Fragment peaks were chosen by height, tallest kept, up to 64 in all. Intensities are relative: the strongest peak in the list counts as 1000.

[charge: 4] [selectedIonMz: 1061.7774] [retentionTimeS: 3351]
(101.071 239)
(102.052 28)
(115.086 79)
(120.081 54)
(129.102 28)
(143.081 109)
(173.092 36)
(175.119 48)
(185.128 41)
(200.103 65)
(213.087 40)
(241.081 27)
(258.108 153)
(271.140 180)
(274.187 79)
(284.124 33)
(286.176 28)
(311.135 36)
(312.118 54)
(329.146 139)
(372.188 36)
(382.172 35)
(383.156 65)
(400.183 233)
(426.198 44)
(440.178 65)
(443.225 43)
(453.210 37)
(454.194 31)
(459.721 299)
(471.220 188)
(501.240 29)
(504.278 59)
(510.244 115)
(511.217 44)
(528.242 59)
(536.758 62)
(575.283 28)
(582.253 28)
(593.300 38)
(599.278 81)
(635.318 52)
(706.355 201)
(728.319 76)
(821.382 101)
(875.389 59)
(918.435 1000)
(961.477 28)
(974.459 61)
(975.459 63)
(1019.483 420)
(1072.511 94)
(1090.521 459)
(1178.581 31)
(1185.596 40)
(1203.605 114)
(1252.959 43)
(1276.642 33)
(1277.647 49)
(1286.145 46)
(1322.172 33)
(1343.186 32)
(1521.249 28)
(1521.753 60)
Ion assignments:
918.435 → y8
1090.521 → y10
1019.483 → y9
459.721 → y8^2
101.071 → immonium Q
400.183 → b4
706.355 → y6
471.220 → b5
271.140 → b3
258.108 → internal QE
329.146 → internal AQE
510.244 → y9^2
1203.605 → y11
143.081 → b2
821.382 → y7
1072.511 → y10-18
599.278 → b7
115.086 → a2
274.187 → y2
728.319 → b8
383.156 → b4-17
200.103 → internal AQ
975.459 → b10+i
536.758 → y10-18^2
974.459 → b10
1521.753 → b29^2+i
528.242 → b6
875.389 → b9
504.278 → y4
120.081 → immonium F
635.318 → y5
175.119 → y1
511.217 → b6-17
443.225 → a5
185.128 → internal AI
213.087 → internal PD
1185.596 → y11-18
593.300 → y11-18^2
453.210 → b5-18
372.188 → a4
173.092 → internal TA
311.135 → internal AQE-18
382.172 → b4-18
284.124 → internal PDA
454.194 → b5-17
501.240 → y9-18^2
286.176 → internal TAI
582.253 → b7-17
1521.249 → b29^2
Assignment: AAQEAGAEFVGFEDLIKKVQGGFVDFDTAIATPDAMTEVR 90%
PTMs: none
Mass error: +0.5 ppm
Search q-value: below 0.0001
Protein's organism: Akkermansia muciniphila
Order not shown by the fragments: G11-A29, T37-E38

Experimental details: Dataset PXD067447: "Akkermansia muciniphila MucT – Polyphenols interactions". This sample is of Akkermansia muciniphila ATCC BAA-835 origin. Experimental condition: strain: MucT (ATCC BAA-835); material: cells; medium: basal medium; treatment: vehicle control; time: 21 h. Proteins were digested with trypsin. Instrument: Orbitrap Exploris 480, HCD.